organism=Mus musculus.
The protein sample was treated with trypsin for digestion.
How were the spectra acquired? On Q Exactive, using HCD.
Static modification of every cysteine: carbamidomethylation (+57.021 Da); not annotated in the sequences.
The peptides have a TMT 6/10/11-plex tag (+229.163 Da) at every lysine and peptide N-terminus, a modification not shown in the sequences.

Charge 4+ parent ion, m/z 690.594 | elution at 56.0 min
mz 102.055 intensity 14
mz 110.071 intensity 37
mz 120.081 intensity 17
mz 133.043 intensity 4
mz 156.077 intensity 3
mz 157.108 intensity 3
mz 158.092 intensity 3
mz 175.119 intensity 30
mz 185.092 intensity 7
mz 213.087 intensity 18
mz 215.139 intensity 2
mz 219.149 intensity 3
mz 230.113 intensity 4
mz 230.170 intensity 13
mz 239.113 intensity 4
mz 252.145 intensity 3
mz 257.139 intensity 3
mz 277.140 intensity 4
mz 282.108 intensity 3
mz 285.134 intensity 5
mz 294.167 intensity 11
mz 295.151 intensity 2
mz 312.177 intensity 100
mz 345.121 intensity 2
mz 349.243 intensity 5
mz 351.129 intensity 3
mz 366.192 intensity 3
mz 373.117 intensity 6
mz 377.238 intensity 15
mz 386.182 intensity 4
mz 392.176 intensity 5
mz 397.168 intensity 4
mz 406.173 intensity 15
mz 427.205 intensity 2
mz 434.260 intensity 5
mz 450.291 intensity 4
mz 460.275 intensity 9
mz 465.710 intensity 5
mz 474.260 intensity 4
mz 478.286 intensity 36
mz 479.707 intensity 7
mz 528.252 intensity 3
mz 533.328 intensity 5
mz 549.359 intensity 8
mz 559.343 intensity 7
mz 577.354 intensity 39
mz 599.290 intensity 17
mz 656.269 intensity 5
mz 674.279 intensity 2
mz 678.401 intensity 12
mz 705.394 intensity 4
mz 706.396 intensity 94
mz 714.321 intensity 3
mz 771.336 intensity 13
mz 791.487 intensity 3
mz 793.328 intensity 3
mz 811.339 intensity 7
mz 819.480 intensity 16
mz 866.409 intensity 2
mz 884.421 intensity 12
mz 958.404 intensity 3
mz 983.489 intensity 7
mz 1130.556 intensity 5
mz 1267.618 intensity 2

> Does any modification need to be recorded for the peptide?
No, none.

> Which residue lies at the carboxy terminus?
Arginine (R)

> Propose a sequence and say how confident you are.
{"FTVELPDCSLTHFVLGDATDHR": "99%"}

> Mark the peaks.
102.055 = imm(E); 110.071 = imm(H); 120.081 = imm(F); 133.043 = imm(C(cam)); 157.108 = y1-H2O; 158.092 = y1-NH3; 175.119 = y1; 185.092 = internal PD-CO; 213.087 = internal PD; 215.139 = internal LT; 230.170 = intact tag; 239.113 = internal TH; 257.139 = internal HF-CO; 285.134 = internal HF; 294.167 = y2-H2O; 295.151 = y2-NH3; 312.177 = y2; 349.243 = a1; 373.117 = internal PDC; 377.238 = b1; 386.182 = internal THF; 427.205 = y3; 450.291 = a2; 460.275 = b2-H2O; 478.286 = b2; 528.252 = y4; 549.359 = a3; 559.343 = b3-H2O; 577.354 = b3; 599.290 = y5; 674.279 = internal PDCSLT; 678.401 = a4; 706.396 = b4; 714.321 = y6; 771.336 = y7; 791.487 = a5; 819.480 = b5; 866.409 = y8-H2O; 884.421 = y8; 983.489 = y9; 1130.556 = y10; 1267.618 = y11